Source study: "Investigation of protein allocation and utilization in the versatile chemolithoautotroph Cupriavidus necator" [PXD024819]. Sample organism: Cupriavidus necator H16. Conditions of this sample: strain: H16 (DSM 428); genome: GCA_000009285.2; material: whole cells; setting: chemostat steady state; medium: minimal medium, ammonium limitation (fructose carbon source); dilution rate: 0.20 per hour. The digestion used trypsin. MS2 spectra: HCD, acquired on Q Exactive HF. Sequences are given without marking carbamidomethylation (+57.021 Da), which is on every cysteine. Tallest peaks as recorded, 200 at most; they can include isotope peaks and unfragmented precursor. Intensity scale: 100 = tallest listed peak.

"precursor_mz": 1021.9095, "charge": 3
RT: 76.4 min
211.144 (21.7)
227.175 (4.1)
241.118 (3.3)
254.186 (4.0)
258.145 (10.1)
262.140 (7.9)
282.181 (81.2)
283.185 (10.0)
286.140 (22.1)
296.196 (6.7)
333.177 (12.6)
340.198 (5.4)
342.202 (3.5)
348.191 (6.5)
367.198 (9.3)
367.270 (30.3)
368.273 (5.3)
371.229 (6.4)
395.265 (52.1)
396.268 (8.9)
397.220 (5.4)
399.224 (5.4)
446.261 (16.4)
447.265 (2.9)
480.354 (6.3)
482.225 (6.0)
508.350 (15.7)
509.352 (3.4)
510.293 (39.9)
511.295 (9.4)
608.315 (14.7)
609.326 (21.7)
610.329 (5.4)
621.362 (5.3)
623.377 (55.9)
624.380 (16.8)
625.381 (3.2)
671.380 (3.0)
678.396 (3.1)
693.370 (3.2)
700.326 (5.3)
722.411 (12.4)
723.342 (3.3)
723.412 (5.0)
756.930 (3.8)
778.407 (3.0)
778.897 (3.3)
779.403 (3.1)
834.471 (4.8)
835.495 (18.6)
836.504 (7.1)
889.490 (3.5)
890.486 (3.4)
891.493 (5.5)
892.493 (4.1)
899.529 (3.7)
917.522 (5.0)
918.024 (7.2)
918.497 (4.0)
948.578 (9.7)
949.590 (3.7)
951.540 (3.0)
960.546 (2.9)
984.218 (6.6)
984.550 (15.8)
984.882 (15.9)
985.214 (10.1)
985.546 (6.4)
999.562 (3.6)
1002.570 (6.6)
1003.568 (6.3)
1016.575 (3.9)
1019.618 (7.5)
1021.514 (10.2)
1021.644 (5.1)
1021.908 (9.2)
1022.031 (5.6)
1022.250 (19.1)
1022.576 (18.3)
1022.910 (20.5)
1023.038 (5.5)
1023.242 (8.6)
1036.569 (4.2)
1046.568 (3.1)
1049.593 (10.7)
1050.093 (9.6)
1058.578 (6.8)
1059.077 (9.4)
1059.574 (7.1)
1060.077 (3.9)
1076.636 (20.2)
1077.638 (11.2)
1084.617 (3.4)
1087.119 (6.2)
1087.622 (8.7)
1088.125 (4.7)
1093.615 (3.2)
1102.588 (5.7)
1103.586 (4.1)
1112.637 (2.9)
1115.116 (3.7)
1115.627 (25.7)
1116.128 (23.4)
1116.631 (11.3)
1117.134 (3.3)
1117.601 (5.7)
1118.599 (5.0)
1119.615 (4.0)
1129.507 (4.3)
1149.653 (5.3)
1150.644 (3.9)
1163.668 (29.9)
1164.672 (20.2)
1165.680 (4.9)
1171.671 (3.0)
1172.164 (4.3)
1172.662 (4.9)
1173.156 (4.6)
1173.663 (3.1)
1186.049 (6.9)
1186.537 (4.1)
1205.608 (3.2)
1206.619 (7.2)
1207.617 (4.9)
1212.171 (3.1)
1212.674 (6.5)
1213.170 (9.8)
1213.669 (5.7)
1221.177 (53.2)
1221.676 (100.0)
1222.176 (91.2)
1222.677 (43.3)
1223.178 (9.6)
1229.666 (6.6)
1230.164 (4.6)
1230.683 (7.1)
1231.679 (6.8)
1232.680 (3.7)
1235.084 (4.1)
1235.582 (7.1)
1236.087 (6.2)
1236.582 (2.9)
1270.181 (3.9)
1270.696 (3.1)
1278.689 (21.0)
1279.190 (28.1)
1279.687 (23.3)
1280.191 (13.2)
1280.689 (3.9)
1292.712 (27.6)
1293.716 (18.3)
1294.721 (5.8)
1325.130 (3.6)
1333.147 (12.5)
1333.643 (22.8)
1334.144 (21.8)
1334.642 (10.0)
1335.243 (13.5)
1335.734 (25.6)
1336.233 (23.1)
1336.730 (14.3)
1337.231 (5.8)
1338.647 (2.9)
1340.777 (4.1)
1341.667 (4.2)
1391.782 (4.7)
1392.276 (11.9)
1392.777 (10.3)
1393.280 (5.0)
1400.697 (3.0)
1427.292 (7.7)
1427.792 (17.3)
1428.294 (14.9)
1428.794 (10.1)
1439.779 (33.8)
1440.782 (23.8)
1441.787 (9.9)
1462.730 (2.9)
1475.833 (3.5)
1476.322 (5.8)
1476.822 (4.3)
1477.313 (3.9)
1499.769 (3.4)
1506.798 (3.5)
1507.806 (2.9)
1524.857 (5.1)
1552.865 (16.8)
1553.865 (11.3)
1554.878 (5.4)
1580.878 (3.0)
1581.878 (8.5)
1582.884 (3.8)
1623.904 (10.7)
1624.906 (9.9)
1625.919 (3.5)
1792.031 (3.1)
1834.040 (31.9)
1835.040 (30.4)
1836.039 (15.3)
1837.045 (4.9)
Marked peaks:
mz,ion
262.140,y2 +DK
333.177,y3 +A
446.261,y4 +L
609.326,y5 +Y
722.411,y6 +L
835.495,y7 +L
948.578,y8 +I
1019.618,y9 +A
1076.636,y10 +G
1163.668,y11 +S
1292.712,y12 +E
1439.779,y13 +F
1552.865,y14 +L
1623.904,y15 +A
1834.040,y17 +PL
917.522,y17 2+
1087.119,y21 2+
1115.627,y22 2+ +G
1221.177,y24 2+ +PN
1278.689,y25 2+ +D
1335.243,y26 2+ +L
1391.782,y27 2+ +I
1427.292,y28 2+ +A
984.218,y29 3+ +P
211.144,b2 +IP
282.181,b3 +A
395.265,b4 +I
508.350,b5 +L
623.377,b6 +D
834.471,b8 +PN
891.493,b9 +G
1102.588,b12 +PGG
1230.683,b13 +K
1058.578,b22 2+
1115.116,b23 2+ +I
1171.671,b24 2+ +L
1212.171,y24-H2O 2+
1270.181,y25-NH3 2+
1212.674,b13-H2O
254.186,a3
367.270,a4
480.354,a5
1021.908,precursor 3+
227.175,IL internal
340.198,PGGK internal
342.202,ILD internal
348.191,YLA internal
510.293,PAILD internal
671.380,PLALFE internal
283.185,b3 13C
368.273,a4 13C
396.268,b4 13C
447.265,y4 13C
509.352,b5 13C
511.295,PAILD internal 13C
610.329,y5 13C
624.380,b6 13C
625.381,b6 13C2
723.412,y6 13C
836.504,y7 13C
892.493,b9 13C
918.024,y17 2+ 13C
984.550,y29 3+ 13C
984.882,y29 3+ 13C2
985.214,y29 3+ 13C3
1022.250,precursor 3+ 13C
1022.576,precursor 3+ 13C2
1022.910,precursor 3+ 13C3
1059.077,b22 2+ 13C
1059.574,b22 2+ 13C2
1060.077,b22 2+ 13C3
1077.638,y10 13C
1087.622,y21 2+ 13C
1088.125,y21 2+ 13C2
1103.586,b12 13C
1116.128,y22 2+ 13C
1116.631,y22 2+ 13C2
1117.134,y22 2+ 13C3
1164.672,y11 13C
1165.680,y11 13C2
1172.164,b24 2+ 13C
1172.662,b24 2+ 13C2
1173.156,b24 2+ 13C3
1213.669,b13-H2O 13C
1221.676,y24 2+ 13C
1222.176,y24 2+ 13C2
1222.677,y24 2+ 13C3
1231.679,b13 13C
1232.680,b13 13C2
1279.190,y25 2+ 13C
1279.687,y25 2+ 13C2
1280.191,y25 2+ 13C3
1293.716,y12 13C
1294.721,y12 13C2
1335.734,y26 2+ 13C
1336.233,y26 2+ 13C2
1336.730,y26 2+ 13C3
1392.276,y27 2+ 13C
1392.777,y27 2+ 13C2
1393.280,y27 2+ 13C3
1427.792,y28 2+ 13C
1428.294,y28 2+ 13C2
1428.794,y28 2+ 13C3
1440.782,y13 13C
1441.787,y13 13C2
1553.865,y14 13C
1554.878,y14 13C2
1624.906,y15 13C
1625.919,y15 13C2
1835.040,y17 13C
1836.039,y17 13C2
1837.045,y17 13C3
Suggested sequence: IPAILDPNGPGGKPLALFESGAILLYLADK (prob. 99%)
Modified residues: none; Formula: C144H231N33O40; Theoretical neutral mass: 3062.7056 Da; Backbone bonds with an ion: 24 of 29; Protein: Glutathione S-transferase (H16_B0571, Q0K3Q6); Residues: 71-100; Measured neutral mass: 3062.707 Da